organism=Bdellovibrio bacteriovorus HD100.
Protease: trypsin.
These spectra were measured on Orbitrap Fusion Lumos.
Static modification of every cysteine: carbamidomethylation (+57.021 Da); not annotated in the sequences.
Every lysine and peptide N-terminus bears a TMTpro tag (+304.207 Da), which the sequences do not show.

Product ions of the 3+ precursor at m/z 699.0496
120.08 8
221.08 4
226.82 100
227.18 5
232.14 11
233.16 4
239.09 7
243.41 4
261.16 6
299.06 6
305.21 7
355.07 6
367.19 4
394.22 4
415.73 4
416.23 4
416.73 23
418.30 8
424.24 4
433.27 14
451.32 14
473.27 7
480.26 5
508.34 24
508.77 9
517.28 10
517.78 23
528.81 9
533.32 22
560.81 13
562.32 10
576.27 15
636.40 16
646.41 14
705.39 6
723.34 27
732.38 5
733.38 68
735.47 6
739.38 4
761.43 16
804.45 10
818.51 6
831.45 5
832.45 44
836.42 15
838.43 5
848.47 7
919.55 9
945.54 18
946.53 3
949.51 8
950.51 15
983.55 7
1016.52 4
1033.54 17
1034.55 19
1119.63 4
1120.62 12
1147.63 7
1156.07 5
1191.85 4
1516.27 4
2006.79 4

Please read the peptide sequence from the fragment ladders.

The 3+ precursor ion, m/z 699.0496, has neutral mass 2094.127 Da.

y series, read from the C-terminus, starting from water plus a proton (19.018):
y2 232.14: +213.12 = a gap, perhaps G + R, or N + V
y? 576.27: +344.13 = an unresolved gap
y? 723.34: +147.07 = F
y? 836.42: +113.08 = L/I
y? 949.51: +113.09 = L/I
y? 1119.63: +170.12 = a gap, perhaps A + V, or G + L/I
Final y -> MH+: 975.50 = an unresolved gap

b-ion ladder, read starting at the N-terminus, from a single proton (1.007):
b1 418.30: +417.29 = L/I with the terminal +304.21
b2 533.32: +115.02 = D
b3 646.41: +113.09 = L/I
b4 761.43: +115.02 = D
b5 848.47: +87.04 = S
b7 1033.54: +185.07 = a gap, perhaps A + N, or G + Q

Joining the ladders at b 848.47 and y 1119.63: 128.04 = Q
Joining the ladders at b 1033.54 and y 1119.63: 57.03 = G
Joining the ladders at b 1033.54 and y 949.51: 113.09 = L/I

What the steps support is LDLDSQGLLLF[344.13 Da][213.12 Da]; they leave the rest open. L = Leu or Ile.

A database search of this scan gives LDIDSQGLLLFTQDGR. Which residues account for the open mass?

- TQD: calculated 344.133, observed 344.13
- GR: calculated 213.123, observed 213.12
Peptide mass: 2094.128 Da (calculated).

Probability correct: 99%
Peak assignments:
ion	m/z
y6	723.34
b2	533.32
b7 iso1	1034.55
b7	1033.54
b4	761.43
y7	836.42
y5	576.27
b3	646.41
y2	232.14
F immonium	120.08
y8	949.51
b1	418.30
whole tag	305.21
b5	848.47
y10	1119.63
b7-NH3	1016.52
Likely co-fragmented peptide: QEGNVILFIDELHTM[+15.9949]VGAGK [z=4] - y1 451.32, y2 508.34, b2 562.32, y4 636.40, b4 733.38, y5 735.47, b5 832.45, y7 983.55